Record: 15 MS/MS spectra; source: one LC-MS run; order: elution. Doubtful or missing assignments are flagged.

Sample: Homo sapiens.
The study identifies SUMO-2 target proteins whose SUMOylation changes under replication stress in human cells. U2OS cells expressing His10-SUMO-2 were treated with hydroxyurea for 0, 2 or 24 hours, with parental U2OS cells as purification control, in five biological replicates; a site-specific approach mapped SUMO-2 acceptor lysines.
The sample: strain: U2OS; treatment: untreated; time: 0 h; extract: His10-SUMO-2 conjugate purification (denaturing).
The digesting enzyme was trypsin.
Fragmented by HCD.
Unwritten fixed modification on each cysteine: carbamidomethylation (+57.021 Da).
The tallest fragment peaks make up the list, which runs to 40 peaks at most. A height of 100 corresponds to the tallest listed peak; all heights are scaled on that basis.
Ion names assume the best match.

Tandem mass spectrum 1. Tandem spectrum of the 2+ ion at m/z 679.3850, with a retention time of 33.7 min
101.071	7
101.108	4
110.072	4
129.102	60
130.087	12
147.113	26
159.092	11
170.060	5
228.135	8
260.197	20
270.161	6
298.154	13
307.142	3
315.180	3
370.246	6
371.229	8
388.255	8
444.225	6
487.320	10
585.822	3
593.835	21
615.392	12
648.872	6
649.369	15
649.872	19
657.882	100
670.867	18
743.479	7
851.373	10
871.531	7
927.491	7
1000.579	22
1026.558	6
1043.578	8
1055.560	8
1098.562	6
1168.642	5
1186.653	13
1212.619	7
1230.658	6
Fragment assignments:
* 101.071 = Imm-Q
* 101.108 = Imm-K
* 129.102 = y1-H2O+
* 130.087 = y1-NH3+
* 147.113 = y1+
* 159.092 = Imm-W
* 260.197 = y2+
* 370.246 = y3-H2O+
* 371.229 = y3-NH3+
* 388.255 = y3+
* 487.320 = y4+
* 593.835 = y9++
* 615.392 = y5+
* 670.867 = precursor-NH3++
* 743.479 = y6+
* 871.531 = y7+
* 1000.579 = y8+
* 1098.562 = b8+
* 1168.642 = y9-H2O+
* 1186.653 = y9+
Leading candidate: [Carbamyl]-KWEQKQVQIK
Confidence: 0.99
Close rivals: n/a
Modifications: carbamylation on the N-terminus
Mass error: +3.0 ppm
Share of listed intensity explained: 54%
Bond coverage: 9 of 9
Species: Homo sapiens

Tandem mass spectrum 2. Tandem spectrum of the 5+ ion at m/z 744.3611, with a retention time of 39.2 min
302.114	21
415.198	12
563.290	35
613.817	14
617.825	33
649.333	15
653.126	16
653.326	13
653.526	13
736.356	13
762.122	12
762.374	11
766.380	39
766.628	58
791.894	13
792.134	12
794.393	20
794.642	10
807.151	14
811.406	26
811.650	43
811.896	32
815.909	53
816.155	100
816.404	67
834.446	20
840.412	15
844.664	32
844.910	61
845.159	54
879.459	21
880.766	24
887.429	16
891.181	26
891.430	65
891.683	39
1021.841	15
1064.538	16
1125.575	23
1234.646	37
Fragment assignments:
* 563.290 = y12++
* 613.817 = y13++
* 649.333 = y14++
* 834.446 = y9+
* 880.766 = y29+++
* 1125.575 = y12+
Leading candidate: [Carbamyl]-IWDPTPSHTPAGAATPGRGDTPGHATPGHGGATSSARK
Confidence: 0.60
Close rivals: n/a

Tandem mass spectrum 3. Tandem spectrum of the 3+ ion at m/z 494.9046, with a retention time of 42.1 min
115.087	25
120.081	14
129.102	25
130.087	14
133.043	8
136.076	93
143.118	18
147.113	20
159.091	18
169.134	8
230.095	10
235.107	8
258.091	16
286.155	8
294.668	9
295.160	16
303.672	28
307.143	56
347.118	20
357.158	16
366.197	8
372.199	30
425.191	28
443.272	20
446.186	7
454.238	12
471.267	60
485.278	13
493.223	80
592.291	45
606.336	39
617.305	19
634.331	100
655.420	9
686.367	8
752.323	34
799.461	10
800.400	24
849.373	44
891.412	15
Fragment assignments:
* 129.102 = y1-H2O+
* 130.087 = y1-NH3+
* 133.043 = Imm-C(cam)
* 136.076 = Imm-Y
* 147.113 = y1+
* 159.091 = Imm-W
* 230.095 = internal PC-CO
* 258.091 = internal PC
* 286.155 = internal VW
* 307.143 = y2+
* 347.118 = internal WC
* 357.158 = internal PCV
* 366.197 = b6++
* 372.199 = b3+
* 425.191 = y6++
* 443.272 = a4+
* 446.186 = internal CVW
* 454.238 = b4-NH3+
* 471.267 = b4+
* 493.223 = y3+
* 592.291 = y4+
* 606.336 = a5+
* 617.305 = b5-NH3+
* 634.331 = b5+
* 752.323 = y5+
* 849.373 = y6+
* 891.412 = b7+
Leading candidate: NTRVYPCVWCK
Confidence: 0.99
Close rivals: n/a
Modifications: only the fixed ones
Mass error: +0.8 ppm
Share of listed intensity explained: 82%
Bond coverage: 8 of 10
Species: Homo sapiens

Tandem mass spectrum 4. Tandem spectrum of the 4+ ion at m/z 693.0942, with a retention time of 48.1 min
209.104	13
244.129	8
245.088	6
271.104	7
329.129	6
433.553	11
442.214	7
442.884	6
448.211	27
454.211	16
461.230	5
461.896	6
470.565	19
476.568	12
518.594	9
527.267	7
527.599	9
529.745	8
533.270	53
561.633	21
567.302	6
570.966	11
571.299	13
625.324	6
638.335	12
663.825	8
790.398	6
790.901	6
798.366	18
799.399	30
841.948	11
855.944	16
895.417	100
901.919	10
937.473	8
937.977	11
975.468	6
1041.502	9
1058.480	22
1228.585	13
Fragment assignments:
* 209.104 = b2+
* 329.129 = internal PCA
* 442.214 = internal PCAI
* 442.884 = b12+++
* 448.211 = y7++
* 454.211 = y3+
* 476.568 = b13+++
* 527.267 = y13+++
* 527.599 = y13+++ M+1
* 529.745 = y8++
* 533.270 = b15+++
* 567.302 = y4+
* 570.966 = b16+++
* 571.299 = b16+++ M+1
* 625.324 = b17+++
* 638.335 = y5+
* 663.825 = b12++
* 790.398 = y13++
* 790.901 = y13++ M+1
* 798.366 = y6+
* 799.399 = b15++
* 855.944 = b16++
* 895.417 = y7+
* 937.473 = b17++
* 937.977 = b17++ M+1
* 1058.480 = y8+
* 1228.585 = y10+
Leading candidate: HAGSLTNHRQSHTLGIYPCAICFK picked at isotope +1
Confidence: 0.90
Close rivals: n/a
Modifications: only the fixed ones
Share of listed intensity explained: 78%
Bond coverage: 12 of 23
Species: Homo sapiens

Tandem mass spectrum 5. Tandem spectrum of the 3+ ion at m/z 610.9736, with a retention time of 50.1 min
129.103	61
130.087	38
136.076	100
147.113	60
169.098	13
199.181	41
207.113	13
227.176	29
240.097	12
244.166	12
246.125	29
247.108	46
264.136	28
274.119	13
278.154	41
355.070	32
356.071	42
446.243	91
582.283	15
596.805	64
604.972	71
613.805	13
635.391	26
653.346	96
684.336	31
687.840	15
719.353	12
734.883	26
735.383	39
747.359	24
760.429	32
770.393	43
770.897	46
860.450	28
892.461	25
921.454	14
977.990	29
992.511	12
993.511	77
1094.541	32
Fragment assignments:
* 129.103 = y1-H2O+
* 130.087 = y1-NH3+
* 136.076 = Imm-Y
* 147.113 = y1+
* 169.098 = internal PA
* 264.136 = a2+
* 274.119 = b2-H2O+
* 278.154 = y2+
* 446.243 = y4+
* 596.805 = y11++
* 604.972 = precursor-H2O+++
* 653.346 = y12++
* 684.336 = b12-H2O++
* 734.883 = y13++
* 735.383 = y13++ M+1
* 770.393 = y14++
* 770.897 = y14++ M+1
Leading candidate: QYAYLSDRSSTIPAMK
Confidence: 0.90
Close rivals: n/a
Modifications: none
Mass error: +0.4 ppm
Share of listed intensity explained: 58%
Bond coverage: 7 of 15
Species: Homo sapiens

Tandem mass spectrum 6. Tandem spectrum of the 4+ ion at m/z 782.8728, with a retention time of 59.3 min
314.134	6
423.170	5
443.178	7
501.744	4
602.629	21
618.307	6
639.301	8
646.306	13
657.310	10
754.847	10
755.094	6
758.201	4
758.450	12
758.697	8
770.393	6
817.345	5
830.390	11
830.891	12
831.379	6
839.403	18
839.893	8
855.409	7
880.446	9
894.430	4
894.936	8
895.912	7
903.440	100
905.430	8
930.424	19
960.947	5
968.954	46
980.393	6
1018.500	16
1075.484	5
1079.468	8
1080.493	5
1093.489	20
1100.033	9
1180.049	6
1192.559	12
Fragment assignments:
* 314.134 = internal PDT
* 423.170 = internal CYV
* 443.178 = internal PDTE
* 602.629 = y16+++
* 639.301 = b6-H2O+
* 646.306 = y17+++
* 657.310 = b6+
* 770.393 = b7+
* 894.430 = y16-H2O++
* 894.936 = y16-NH3++
* 903.440 = y16++
* 930.424 = b8+
* 968.954 = y17++
* 1018.500 = y18++
* 1075.484 = b9-H2O+
* 1093.489 = b9+
* 1100.033 = y19++
* 1180.049 = y20++
* 1192.559 = b10+
Leading candidate: IPDTETLCYVMPSSSARCAQFPRAQDK
Confidence: 0.60
Close rivals: n/a

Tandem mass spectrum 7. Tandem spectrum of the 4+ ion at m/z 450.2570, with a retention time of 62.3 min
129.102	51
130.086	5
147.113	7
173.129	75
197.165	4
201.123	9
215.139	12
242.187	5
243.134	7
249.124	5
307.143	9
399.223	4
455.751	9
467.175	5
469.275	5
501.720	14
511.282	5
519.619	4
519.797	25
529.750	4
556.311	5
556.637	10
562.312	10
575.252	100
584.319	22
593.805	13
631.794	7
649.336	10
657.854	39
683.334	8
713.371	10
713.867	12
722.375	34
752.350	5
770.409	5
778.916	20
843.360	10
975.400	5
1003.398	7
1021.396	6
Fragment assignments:
* 129.102 = y1-H2O+
* 130.086 = y1-NH3+
* 147.113 = y1+
* 242.187 = b2+
* 469.275 = y7++
* 511.282 = y8-NH3++
* 519.619 = y12+++
* 519.797 = y8++
* 562.312 = y13+++
* 584.319 = y9++
* 649.336 = y10-NH3++
* 657.854 = y10++
* 713.371 = y11-H2O++
* 713.867 = y11-NH3++
* 722.375 = y11++
* 770.409 = y12-NH3++
* 778.916 = y12++
Leading candidate: IKLEFETYLRRAMK
Confidence: 0.99
Close rivals: n/a
Modifications: none
Mass error: +1.0 ppm
Share of listed intensity explained: 45%
Bond coverage: 8 of 13
Species: Homo sapiens

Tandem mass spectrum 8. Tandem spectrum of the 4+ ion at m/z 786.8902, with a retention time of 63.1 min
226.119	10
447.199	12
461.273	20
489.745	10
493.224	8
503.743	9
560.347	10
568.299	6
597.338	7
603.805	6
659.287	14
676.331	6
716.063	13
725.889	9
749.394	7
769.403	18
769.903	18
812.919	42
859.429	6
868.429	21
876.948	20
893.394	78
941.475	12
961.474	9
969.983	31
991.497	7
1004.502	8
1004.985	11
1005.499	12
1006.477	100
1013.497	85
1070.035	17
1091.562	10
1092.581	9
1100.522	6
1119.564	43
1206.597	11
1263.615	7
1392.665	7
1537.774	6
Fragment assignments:
* 447.199 = b7++
* 461.273 = y5+
* 503.743 = b8++
* 560.347 = y6+
* 597.338 = y11++
* 603.805 = b10++
* 725.889 = y13++
* 769.403 = y14++
* 769.903 = y14++ M+1
* 812.919 = y15++
* 868.429 = y16-NH3++
* 876.948 = y16++
* 893.394 = b7+
* 941.475 = y17++
* 961.474 = y18-NH3++
* 969.983 = y18++
* 1004.985 = y19-NH3++
* 1006.477 = b8+
* 1013.497 = y19++
* 1070.035 = y20++
* 1091.562 = a9+
* 1119.564 = b9+
* 1206.597 = b10+
* 1263.615 = b11+
* 1392.665 = b12+
Leading candidate: SFLRNCDLISGEQSSEQTQRTFVGSLGK
Confidence: 0.90
Close rivals: n/a
Modifications: only the fixed ones
Mass error: +0.4 ppm
Share of listed intensity explained: 83%
Bond coverage: 12 of 27
Species: Homo sapiens

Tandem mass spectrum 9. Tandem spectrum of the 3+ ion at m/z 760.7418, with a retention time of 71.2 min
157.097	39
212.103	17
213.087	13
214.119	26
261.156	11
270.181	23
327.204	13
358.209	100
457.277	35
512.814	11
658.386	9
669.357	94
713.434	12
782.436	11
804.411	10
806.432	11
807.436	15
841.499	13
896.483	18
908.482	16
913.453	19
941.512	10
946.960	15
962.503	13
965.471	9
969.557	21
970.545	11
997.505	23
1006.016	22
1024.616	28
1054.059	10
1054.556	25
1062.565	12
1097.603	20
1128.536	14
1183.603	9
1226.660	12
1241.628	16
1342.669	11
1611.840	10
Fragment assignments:
* 157.097 = b1+
* 212.103 = internal PN
* 213.087 = internal PD
* 261.156 = y2+
* 270.181 = b2+
* 358.209 = y3+
* 457.277 = y4+
* 669.357 = y6+
* 713.434 = b6+
* 782.436 = y7+
* 806.432 = b14++
* 841.499 = b7+
* 896.483 = y8+
* 962.503 = y17++
* 969.557 = b8+
* 997.505 = y18-NH3++
* 1006.016 = y18++
* 1054.059 = y19-NH3++
* 1054.556 = y10+
* 1062.565 = y19++
* 1097.603 = b9+
* 1183.603 = y11+
* 1226.660 = b10+
* 1611.840 = b14+
Leading candidate: [Carbamyl]-ILSSLRQQQEGTNLPDVPNK
Confidence: 0.90
Close rivals: n/a
Modifications: carbamylation on the N-terminus
Mass error: +7.3 ppm
Share of listed intensity explained: 71%
Bond coverage: 14 of 19
Species: Homo sapiens

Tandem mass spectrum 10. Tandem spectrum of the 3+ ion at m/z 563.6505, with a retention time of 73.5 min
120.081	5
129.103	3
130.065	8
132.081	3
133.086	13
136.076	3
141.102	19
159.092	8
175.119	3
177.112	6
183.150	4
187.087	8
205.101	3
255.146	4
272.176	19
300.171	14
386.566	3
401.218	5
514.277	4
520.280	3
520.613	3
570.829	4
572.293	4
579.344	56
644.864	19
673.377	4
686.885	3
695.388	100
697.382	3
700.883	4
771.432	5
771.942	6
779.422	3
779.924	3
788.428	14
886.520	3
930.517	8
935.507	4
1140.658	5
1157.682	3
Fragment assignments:
* 120.081 = Imm-F
* 159.092 = Imm-W
* 175.119 = y1+
* 255.146 = y2-NH3+
* 300.171 = b2+
* 401.218 = b3+
* 570.829 = y10-NH3++
* 579.344 = y10++
* 644.864 = y11++
* 695.388 = y12++
* 779.422 = y13-H2O++
* 779.924 = y13-H2O++ M+1
* 788.428 = y13++
* 930.517 = y8-NH3+
* 1140.658 = y10-NH3+
* 1157.682 = y10+
Leading candidate: LWTMPISSVRFVPR
Confidence: 0.90
Close rivals: n/a
Modifications: none
Mass error: +3.8 ppm
Share of listed intensity explained: 65%
Bond coverage: 5 of 13
Species: Homo sapiens

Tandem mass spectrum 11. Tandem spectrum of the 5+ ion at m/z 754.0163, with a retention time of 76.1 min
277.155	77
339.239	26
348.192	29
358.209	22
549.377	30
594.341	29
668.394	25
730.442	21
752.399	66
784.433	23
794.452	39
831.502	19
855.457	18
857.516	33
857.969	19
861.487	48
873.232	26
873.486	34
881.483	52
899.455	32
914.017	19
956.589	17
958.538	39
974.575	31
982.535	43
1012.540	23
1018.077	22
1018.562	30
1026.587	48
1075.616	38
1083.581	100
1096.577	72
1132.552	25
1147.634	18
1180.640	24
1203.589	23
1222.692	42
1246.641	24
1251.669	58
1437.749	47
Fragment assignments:
* 277.155 = b2+
* 339.239 = internal PIK
* 348.192 = b3+
* 358.209 = y3+
* 549.377 = internal PIKPL
* 594.341 = y5+
* 752.399 = y14++
* 794.452 = y7+
* 881.483 = y8+
* 982.535 = y9+
* 1018.077 = y19-NH3++
* 1096.577 = y10+
Leading candidate: LYALDVRVNSLDPAWPIKPLPPNVNTSSIHVNPK picked at isotope +1
Confidence: 0.80
Close rivals: LYALDVRVN[Deamidated]SLDPAWPIKPLPPNVNTSSIHVNPK - 0.10
Either deamidation, or the instrument picked a heavier isotope.
Species: Homo sapiens
Apparently also in the isolation window: VAIFTLMVEINKK, 2+, precursor 753.44. Ions: y6+ 730.442, y7+ 861.487, y8+ 974.575, y9+ 1075.616, y10+ 1222.692

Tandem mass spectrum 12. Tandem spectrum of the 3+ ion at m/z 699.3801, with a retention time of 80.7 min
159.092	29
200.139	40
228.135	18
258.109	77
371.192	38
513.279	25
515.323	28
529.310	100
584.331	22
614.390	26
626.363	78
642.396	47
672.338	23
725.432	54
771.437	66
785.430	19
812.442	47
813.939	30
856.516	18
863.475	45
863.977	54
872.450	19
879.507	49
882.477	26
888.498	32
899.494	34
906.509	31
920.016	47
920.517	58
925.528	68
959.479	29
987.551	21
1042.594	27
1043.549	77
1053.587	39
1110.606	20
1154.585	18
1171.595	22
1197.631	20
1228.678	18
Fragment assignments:
* 159.092 = Imm-W
* 258.109 = b2+
* 371.192 = b3+
* 529.310 = y4+
* 584.331 = internal RWLQ
* 626.363 = b5+
* 642.396 = y5+
* 771.437 = y6+
* 812.442 = b6+
* 813.939 = y13++
* 863.475 = y14++
* 863.977 = y14++ M+1
* 882.477 = y7-NH3+
* 899.494 = y7+
* 920.016 = y15++
* 920.517 = y15++ M+1
* 925.528 = b7+
* 1043.549 = y9+
* 1053.587 = b8+
* 1110.606 = b9+
* 1154.585 = y10-NH3+
* 1197.631 = b10+
Leading candidate: [Carbamyl]-DVLVRWLQGSQELPREK
Confidence: 0.99
Close rivals: n/a
Modifications: carbamylation on the N-terminus
Mass error: +0.5 ppm
Share of listed intensity explained: 68%
Bond coverage: 12 of 16

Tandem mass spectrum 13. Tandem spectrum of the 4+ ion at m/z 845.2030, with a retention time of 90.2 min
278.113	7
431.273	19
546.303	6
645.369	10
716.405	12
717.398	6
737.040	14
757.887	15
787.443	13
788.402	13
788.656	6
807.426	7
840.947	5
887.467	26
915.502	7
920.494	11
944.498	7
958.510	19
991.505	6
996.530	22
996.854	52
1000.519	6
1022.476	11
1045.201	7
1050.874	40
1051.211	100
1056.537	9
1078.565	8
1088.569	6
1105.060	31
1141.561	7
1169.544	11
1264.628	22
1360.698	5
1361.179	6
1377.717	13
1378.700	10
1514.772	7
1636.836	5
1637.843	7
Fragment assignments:
* 278.113 = internal YN
* 431.273 = y4+
* 546.303 = y5+
* 645.369 = y6+
* 716.405 = y7+
* 717.398 = b6+
* 757.887 = y14++
* 787.443 = y8+
* 807.426 = y15++
* 887.467 = y25+++
* 915.502 = y9+
* 920.494 = y26+++
* 944.498 = b26+++
* 958.510 = y27+++
* 996.530 = y28+++
* 1050.874 = y29+++
* 1051.211 = y29+++ M+1
* 1078.565 = y10+
* 1088.569 = y30+++
* 1264.628 = y12+
* 1360.698 = y13-NH3+
* 1377.717 = y13+
* 1514.772 = y14+
Leading candidate: LLYNNVSNFGRLASTLVHLGEYQAAVDGARK picked at isotope +1
Confidence: 0.90
Close rivals: n/a
Modifications: none
Share of listed intensity explained: 65%
Bond coverage: 17 of 30
Species: Homo sapiens

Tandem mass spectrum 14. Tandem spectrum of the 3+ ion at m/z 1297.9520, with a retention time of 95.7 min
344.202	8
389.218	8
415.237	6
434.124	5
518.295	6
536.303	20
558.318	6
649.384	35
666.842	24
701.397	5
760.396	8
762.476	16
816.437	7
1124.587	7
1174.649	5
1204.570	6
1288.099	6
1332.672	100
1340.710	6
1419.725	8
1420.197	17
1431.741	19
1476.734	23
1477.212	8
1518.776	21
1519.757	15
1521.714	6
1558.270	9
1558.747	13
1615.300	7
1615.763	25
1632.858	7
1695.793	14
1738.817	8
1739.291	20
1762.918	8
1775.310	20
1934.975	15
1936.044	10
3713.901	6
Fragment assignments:
* 344.202 = b3+
* 415.237 = b4+
* 666.842 = y11++
* 701.397 = y6+
* 816.437 = y14++
* 1124.587 = y20++
* 1332.672 = y11+
* 1431.741 = y12+
* 1476.734 = y26++
* 1518.776 = y13+
* 1558.270 = y27++
* 1615.763 = y28++
* 1695.793 = y29++
* 1739.291 = y30++
* 1762.918 = y15+
* 1934.975 = y17+
Leading candidate: MVIASCDYNCSN[Deamidated]EVLSITAMLSVPQCFVRPTEAK
Confidence: 0.45
Close rivals: MVIASCDYN[Deamidated]CSNEVLSITAMLSVPQCFVRPTEAK - 0.45
The site of the modification is ambiguous.
Species: Homo sapiens

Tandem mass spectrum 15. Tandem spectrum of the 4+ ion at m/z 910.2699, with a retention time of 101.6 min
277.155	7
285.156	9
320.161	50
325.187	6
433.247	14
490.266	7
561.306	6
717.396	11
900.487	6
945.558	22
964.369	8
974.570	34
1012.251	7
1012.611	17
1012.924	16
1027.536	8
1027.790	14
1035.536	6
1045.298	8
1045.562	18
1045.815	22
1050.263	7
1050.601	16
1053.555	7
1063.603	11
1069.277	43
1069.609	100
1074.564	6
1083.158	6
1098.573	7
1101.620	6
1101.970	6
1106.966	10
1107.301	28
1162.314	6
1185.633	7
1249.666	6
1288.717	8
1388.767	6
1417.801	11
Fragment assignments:
* 285.156 = internal IGN
* 320.161 = b2+
* 433.247 = b3+
* 490.266 = b4+
* 717.396 = b6+
* 945.558 = y26+++
* 974.570 = y27+++
* 1012.251 = y28+++
* 1050.263 = y29+++
* 1050.601 = y29+++ M+1
* 1053.555 = b10-H2O+
* 1069.277 = y30+++
* 1069.609 = y30+++ M+1
* 1083.158 = y19++
* 1106.966 = y31+++
* 1107.301 = y31+++ M+1
* 1417.801 = y26++
Leading candidate: [Carbamyl]-LYIGNLSPAVTADDLRQLFGDRKLPLAGQVLLK
Confidence: 0.60
Close rivals: n/a